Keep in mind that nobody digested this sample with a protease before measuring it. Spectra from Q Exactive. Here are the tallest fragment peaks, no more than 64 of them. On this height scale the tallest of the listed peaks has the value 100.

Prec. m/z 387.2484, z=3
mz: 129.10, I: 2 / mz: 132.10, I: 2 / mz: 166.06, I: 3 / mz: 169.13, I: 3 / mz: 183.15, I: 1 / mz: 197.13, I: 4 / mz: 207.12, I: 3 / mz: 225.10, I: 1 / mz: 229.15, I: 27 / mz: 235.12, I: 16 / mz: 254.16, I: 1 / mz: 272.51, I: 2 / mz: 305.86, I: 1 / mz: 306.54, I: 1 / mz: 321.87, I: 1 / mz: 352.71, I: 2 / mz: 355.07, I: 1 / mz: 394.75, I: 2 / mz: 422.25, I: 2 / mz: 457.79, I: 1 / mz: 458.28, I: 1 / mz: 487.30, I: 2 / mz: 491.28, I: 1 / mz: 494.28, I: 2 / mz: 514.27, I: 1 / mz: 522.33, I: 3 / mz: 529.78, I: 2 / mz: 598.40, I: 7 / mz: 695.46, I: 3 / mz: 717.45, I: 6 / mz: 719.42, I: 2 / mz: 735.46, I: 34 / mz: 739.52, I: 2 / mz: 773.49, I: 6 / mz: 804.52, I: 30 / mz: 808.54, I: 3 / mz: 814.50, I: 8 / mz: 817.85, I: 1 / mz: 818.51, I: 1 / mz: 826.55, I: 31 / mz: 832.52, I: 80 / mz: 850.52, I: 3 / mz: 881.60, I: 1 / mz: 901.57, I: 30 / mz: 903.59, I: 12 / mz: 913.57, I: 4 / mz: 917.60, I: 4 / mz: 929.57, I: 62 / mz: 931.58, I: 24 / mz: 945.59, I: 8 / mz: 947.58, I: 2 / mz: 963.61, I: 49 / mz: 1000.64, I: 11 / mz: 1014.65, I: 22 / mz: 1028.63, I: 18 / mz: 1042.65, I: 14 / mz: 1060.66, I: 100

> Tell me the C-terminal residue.
L/I, that is, leucine or isoleucine.

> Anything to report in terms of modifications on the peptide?
None to report.

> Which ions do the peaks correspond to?
132.10 (y1 +L), 229.15 (y2 +P), 739.52 (y6), 826.55 (y7 +S), 963.61 (y8 +H), 321.87 (y8³⁺), 1060.66 (y9 +P), 197.13 (b2 +VP), 818.51 (b7), 931.58 (b8 +L), 1028.63 (b9 +P), 808.54 (y7-H2O), 945.59 (y8-H2O), 1042.65 (y9-H2O), 913.57 (b8-H2O), 169.13 (a2), 903.59 (a8), 1000.64 (a9), 207.12 (internal-PH-CO), 225.10 (internal-HS), 235.12 (internal-PH)

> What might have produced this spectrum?
VPHSKRLLPL
Match confidence: firm